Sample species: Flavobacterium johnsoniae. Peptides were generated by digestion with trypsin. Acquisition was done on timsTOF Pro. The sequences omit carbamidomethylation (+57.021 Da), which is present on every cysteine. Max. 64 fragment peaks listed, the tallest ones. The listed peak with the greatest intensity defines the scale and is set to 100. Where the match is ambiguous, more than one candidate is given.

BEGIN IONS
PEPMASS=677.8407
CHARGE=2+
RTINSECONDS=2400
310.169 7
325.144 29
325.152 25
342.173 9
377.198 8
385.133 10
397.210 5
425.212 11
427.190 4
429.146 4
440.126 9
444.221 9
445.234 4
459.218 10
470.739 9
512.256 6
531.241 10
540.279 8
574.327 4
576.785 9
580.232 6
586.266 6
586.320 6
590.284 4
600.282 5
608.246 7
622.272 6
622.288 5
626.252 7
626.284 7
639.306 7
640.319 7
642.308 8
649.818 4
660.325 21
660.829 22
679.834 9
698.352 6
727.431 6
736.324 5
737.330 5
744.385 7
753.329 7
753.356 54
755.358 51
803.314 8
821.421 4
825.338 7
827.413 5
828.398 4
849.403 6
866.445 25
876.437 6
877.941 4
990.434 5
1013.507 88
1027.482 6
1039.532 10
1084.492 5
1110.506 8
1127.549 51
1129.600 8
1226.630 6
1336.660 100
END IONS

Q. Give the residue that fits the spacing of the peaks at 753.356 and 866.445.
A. The gap equals 113.089 and corresponds to leucine or isoleucine (L/I), which has a residue mass of 113.084.

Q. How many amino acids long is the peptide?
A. 11 residues.

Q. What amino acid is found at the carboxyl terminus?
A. K (lysine).

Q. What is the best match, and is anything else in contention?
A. QVNFINQNSYK 0.99

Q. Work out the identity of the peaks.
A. 325.15 -> b3-17, 342.17 -> b3, 397.21 -> y3, 425.21 -> y7-17^2, 622.29 -> y5-17, 639.31 -> y5, 698.35 -> b6-18, 736.32 -> y6-17, 753.36 -> y6, 827.41 -> b7-17, 849.40 -> y7-17, 866.45 -> y7, 1013.51 -> y8, 1027.48 -> b9-18, 1110.51 -> y9-17, 1127.55 -> y9, 1226.63 -> y10

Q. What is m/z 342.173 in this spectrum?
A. The peak at m/z 342.173 is assigned to b3, which represents the first 3 residues (QVN), charge 1+.

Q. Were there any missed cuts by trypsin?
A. No.

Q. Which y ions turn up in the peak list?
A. y3, y5, y6, y7, y8, y9 and y10.